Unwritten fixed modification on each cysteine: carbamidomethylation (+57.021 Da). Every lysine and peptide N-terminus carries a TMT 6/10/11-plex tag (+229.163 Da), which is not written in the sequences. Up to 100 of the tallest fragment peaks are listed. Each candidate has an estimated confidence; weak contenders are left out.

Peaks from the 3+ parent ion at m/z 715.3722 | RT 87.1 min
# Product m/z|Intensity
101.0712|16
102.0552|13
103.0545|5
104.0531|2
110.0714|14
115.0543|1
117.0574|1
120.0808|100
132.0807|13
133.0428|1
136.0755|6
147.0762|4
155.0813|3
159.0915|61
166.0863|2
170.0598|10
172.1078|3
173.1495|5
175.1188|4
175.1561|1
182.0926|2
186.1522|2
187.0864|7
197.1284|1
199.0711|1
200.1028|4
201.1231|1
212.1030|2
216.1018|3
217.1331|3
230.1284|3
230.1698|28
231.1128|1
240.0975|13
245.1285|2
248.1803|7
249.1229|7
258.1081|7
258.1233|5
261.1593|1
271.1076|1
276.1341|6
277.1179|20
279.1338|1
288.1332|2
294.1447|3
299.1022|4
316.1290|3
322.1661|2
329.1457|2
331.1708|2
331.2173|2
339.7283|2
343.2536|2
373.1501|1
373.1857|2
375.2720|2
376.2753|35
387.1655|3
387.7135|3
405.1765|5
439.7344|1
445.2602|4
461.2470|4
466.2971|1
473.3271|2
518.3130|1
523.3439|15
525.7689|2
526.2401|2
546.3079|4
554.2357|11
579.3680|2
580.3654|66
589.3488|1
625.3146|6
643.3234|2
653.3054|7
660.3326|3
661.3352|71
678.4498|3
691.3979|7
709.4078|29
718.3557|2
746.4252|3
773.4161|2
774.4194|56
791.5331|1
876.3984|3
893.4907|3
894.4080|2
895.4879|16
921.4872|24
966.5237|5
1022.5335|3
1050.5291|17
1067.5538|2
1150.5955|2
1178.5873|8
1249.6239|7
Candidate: TNTDIFEQAWEGFK 0.99
Formula: C93[13C]8H148N20[15N]2O29
Monoisotopic mass: 2143.0992 Da
Backbone bonds with an ion: 13 of 13
Measured neutral mass: 2143.095 Da
Residues the ladder does not order: none
Ions assigned: {"376.2753": "y1", "523.3439": "y2", "580.3654": "y3", "709.4078": "y4", "895.4879": "y5", "966.5237": "y6", "331.2173": "b1", "445.2602": "b2", "546.3079": "b3", "661.3352": "b4", "774.4194": "b5", "921.4872": "b6", "1050.5291": "b7", "1178.5873": "b8", "1249.6239": "b9", "691.3979": "y4-H2O", "439.7344": "y5-NH3^2+", "643.3234": "b4-H2O", "518.3130": "a3", "746.4252": "a5", "893.4907": "a6", "1022.5335": "a7", "1150.5955": "a8", "172.1078": "int QA-CO", "200.1028": "int QA", "230.1284": "int AW-CO", "240.0975": "int EQ-H2O", "249.1229": "int FE-CO", "258.1081": "int EQ", "258.1233": "int AW", "261.1593": "int IF", "277.1179": "int FE", "288.1332": "int WE-CO", "316.1290": "int WE", "329.1457": "int EQA", "373.1501": "int WEG", "387.1655": "int AWE", "405.1765": "int FEQ", "101.0712": "Imm-Q", "102.0552": "Imm-E", "120.0808": "Imm-F", "159.0915": "Imm-W", "230.1698": "cleaved tag"}

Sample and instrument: The proteins underwent trypsin digestion. Instrument used: Q Exactive. Fragmentation used: HCD.